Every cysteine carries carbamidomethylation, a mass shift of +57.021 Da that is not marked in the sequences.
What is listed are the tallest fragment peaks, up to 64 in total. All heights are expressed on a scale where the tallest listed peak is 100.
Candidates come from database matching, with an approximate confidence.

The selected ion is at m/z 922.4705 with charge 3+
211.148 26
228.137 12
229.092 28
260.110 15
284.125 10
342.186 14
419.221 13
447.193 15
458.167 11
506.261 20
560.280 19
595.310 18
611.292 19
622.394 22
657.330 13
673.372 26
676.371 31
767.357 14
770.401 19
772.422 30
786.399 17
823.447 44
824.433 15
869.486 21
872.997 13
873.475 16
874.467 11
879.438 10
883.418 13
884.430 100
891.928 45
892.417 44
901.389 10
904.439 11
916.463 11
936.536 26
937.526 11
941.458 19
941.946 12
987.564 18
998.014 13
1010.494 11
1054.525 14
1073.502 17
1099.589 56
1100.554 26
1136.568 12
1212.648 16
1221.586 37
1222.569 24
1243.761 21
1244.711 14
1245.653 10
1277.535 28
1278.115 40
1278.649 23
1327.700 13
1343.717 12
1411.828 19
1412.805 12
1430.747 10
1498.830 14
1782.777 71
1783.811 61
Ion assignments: no ion series assigned
Candidate: unknown
Neutral mass: 2764.390 Da

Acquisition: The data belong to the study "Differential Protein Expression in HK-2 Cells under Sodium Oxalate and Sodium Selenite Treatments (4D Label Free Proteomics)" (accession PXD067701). The specimen is from Homo sapiens. Recorded for this sample: strain: HK-2; material: cells. enzyme=trypsin. Which instrument and fragmentation? Q Exactive and HCD.